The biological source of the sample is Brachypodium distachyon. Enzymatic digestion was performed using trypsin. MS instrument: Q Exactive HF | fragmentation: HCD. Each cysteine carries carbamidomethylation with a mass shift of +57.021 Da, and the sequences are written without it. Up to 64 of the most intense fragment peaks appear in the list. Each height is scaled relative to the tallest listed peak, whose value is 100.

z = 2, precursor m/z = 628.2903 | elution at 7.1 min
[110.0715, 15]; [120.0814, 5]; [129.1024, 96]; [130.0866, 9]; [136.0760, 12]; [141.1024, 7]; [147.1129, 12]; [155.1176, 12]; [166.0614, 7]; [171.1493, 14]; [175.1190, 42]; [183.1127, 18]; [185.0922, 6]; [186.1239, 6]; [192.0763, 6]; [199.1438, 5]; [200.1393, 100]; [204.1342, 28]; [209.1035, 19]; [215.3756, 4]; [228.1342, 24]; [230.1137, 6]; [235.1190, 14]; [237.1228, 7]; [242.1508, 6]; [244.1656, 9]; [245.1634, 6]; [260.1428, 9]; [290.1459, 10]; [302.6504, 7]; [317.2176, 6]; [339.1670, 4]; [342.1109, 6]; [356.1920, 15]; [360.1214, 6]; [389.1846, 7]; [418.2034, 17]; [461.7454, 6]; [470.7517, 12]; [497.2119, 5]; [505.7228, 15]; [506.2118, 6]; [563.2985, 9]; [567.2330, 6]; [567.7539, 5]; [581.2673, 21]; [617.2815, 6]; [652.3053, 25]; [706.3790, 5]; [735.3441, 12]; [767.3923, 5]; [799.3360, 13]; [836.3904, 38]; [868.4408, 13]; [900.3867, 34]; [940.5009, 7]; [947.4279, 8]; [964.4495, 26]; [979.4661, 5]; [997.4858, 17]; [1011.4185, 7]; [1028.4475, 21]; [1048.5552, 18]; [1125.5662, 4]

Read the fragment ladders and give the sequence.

The 2+ precursor at m/z 628.2903 corresponds to a neutral mass of 1254.566 Da.

With water plus a proton (19.018) as the starting point, the y ladder from the C-terminus reads:
y1 175.1190: +156.1012 = R
y2 290.1459: +115.0269 = D
y3 418.2034: +128.0575 = Q
y4 581.2673: +163.0639 = Y
y5 652.3053: +71.0380 = A
y6 799.3360: +147.0307 = M(+15.99)
y7 900.3867: +101.0507 = T
y8 1028.4475: +128.0608 = Q
From the last y ion to the whole peptide (MH+): 227.13 = a mass that would fit A + R, or L/I + N, or Q + V

With a proton (1.007) as the starting point, the b ladder from the N-terminus reads:
b2 228.1342: +227.1269 = a mass that would fit A + R, or L/I + N, or Q + V
b3 356.1920: +128.0578 = Q

The steps fix <227.1269>QTM[Oxidation]AYQDR, where a mass stands for residues that they leave open.

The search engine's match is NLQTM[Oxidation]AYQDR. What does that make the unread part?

- NL: calculated 227.127, observed 227.1269
Total: 1254.566 Da calculated, 1254.566 Da from the precursor.

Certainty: 99%
Fragment annotation:
136.0760 → Imm-Y
175.1190 → y1
200.1393 → a2
228.1342 → b2
290.1459 → y2
339.1670 → b3-NH3
356.1920 → b3
418.2034 → y3
505.7228 → y8-H2O++
506.2118 → y8-NH3++
581.2673 → y4
652.3053 → y5
735.3441 → y6-CH4SO
799.3360 → y6
836.3904 → y7-CH4SO
900.3867 → y7
964.4495 → y8-CH4SO
1011.4185 → y8-NH3
1028.4475 → y8
Probable co-eluting peptide: MKETAESYLGK, 2+, precursor 628.81. Ions: y1 147.1129, y2 204.1342, b2 260.1428, y3 317.2176, b3 389.1846, y7 767.3923, y8 868.4408, y9 997.4858